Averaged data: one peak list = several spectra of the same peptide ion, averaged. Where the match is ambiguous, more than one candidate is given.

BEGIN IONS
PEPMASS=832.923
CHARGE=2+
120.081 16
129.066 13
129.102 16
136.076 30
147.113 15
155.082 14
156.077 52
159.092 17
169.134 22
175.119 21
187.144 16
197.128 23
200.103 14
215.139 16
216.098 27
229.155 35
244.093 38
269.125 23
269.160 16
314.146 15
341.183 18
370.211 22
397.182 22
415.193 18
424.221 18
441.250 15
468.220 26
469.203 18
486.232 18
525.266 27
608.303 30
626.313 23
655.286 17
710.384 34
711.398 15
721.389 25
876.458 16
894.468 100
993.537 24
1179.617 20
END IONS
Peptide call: AGANTAWVPSPTAATLH (0.99)
Elemental formula: C74H113N21O23; Backbone bonds with an ion: 12 of 16; Stretches of unproven order: A1-G2, P9-S10, P11-A13
Identified fragments: 129.066 -> b(2)+, 156.077 -> y(1)+, 159.092 -> imm. W, 169.134 -> int. VP-CO, 187.144 -> int. TL-CO, 197.128 -> int. VP, 200.103 -> b(3)+, 215.139 -> int. TL, 216.098 -> int. NT, 269.160 -> y(2)+, 314.146 -> b(4)+, 341.183 -> int. PTAA, 370.211 -> y(3)+, 397.182 -> b(5)-H2O+, 415.193 -> b(5)+, 441.250 -> y(4)+, 468.220 -> b(6)-H2O+, 469.203 -> b(6)-NH3+, 486.232 -> b(6)+, 525.266 -> int. PSPTAA, 655.286 -> b(7)-NH3+, 710.384 -> y(7)+, 711.398 -> y(7)+ isotope, 876.458 -> y(9)-H2O+, 894.468 -> y(9)+, 993.537 -> y(10)+, 1179.617 -> y(11)+

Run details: The sample is from Escherichia coli. The peptide ions were fragmented by HCD.